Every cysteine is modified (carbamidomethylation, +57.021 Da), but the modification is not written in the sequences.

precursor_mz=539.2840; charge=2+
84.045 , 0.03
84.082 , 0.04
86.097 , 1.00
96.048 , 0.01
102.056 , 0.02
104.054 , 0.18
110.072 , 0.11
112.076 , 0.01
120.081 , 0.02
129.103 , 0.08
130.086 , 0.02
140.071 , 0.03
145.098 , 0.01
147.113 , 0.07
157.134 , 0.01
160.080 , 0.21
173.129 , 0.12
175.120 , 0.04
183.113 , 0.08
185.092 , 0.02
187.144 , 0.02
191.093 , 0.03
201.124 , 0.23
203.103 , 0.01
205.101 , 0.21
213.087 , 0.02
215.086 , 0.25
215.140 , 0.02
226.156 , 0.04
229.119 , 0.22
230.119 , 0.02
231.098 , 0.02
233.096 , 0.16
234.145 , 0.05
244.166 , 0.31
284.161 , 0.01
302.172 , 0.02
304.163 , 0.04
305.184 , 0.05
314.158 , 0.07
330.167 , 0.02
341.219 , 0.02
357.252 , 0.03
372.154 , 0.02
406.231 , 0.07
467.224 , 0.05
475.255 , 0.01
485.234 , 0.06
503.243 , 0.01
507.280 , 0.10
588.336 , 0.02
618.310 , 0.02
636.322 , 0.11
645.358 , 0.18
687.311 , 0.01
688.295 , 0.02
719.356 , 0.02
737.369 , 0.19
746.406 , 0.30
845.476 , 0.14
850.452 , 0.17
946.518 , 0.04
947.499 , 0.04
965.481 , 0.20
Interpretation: MTVTGGSSLPK (confidence 99%)
Molecular formula: C45H80N12O16S | Error: -0.1 ppm | Intensity explained: 63% | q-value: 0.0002 | From protein: Chaperone protein DnaK (dnaK1, A0ABY3Z805) | Location: 470-480 | Protein's organism: Streptomyces rimosus
Fragment annotation:
84.082: K-NH3 immonium
86.097: L/I immonium
104.054: M immonium
129.103: y1-H2O
130.086: y1-NH3
147.113: y1
173.129: int. TV-CO
183.113: int. TV-H2O
201.124: int. TV
205.101: a2
215.086: b2-H2O
226.156: y2-H2O
233.096: b2
244.166: y2
284.161: int. TVT-H2O
302.172: int. TVT
314.158: b3-H2O
357.252: y3
588.336: y6
645.358: y7
746.406: y8
845.476: y9
946.518: y10

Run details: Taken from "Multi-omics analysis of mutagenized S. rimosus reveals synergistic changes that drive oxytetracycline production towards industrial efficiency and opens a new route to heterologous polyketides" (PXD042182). This one is from Streptomyces rimosus subsp. rimosus. Sample conditions: material: cells. Protease used: trypsin. MS used: Q Exactive HF. The peak lists were processed by MaxQuant, which moves fragments of known charge to their 1+ m/z.